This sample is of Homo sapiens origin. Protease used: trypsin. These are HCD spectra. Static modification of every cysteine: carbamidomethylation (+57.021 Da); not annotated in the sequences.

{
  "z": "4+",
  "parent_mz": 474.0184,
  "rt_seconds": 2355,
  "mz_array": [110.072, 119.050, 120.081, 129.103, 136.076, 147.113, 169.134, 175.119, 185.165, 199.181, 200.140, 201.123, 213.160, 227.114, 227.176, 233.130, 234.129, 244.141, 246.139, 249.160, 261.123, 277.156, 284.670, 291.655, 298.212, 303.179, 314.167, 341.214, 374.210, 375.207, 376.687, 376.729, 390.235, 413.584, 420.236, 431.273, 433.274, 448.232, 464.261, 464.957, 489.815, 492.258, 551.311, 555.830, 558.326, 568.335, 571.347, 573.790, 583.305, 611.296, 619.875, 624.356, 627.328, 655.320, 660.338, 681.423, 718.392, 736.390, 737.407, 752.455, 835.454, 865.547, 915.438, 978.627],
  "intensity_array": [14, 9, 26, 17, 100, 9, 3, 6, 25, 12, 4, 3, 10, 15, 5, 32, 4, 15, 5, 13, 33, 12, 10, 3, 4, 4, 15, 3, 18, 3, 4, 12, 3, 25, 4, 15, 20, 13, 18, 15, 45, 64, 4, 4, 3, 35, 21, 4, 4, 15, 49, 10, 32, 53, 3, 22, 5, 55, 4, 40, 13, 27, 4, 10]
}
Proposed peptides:
1) SRFTYPYLLAIHQRK 99%
PTMs: none
Chemical formula: C89H137N25O21
Error: +1.3 ppm
Bonds covered: 11 of 14
Source protein: Zinc finger protein 785 (ZNF785, A8K8V0)
Location: 263-277
Protein's organism: Homo sapiens
Neutral mass: 1892.044 Da
Order not fixed by the main ion series: S1-R2, F3-T4, Q13-R14
Annotation: immonium H (110.072), immonium F (120.081), y1-H2O (129.103), immonium Y (136.076), y1 (147.113), int LL-CO (199.181), b2-NH3 (227.114), int LL (227.176), int YP-CO (233.130), b2 (244.141), int YL-CO (249.160), int YP (261.123), int YL (277.156), y4++ (284.670), int LLA (298.212), y5++ (341.214), int PYL (374.210), b6++ (376.687), y6++ (376.729), y10+++ (413.584), y3 (431.273), y7++ (433.274), a4 (464.261), y8++ (489.815), b4 (492.258), y4-NH3 (551.311), int PYLLA (558.326), y4 (568.335), y9++ (571.347), y10++ (619.875), a5 (627.328), b5 (655.320), y5 (681.423), y6 (752.455), y7 (865.547), b7 (915.438), y8 (978.627)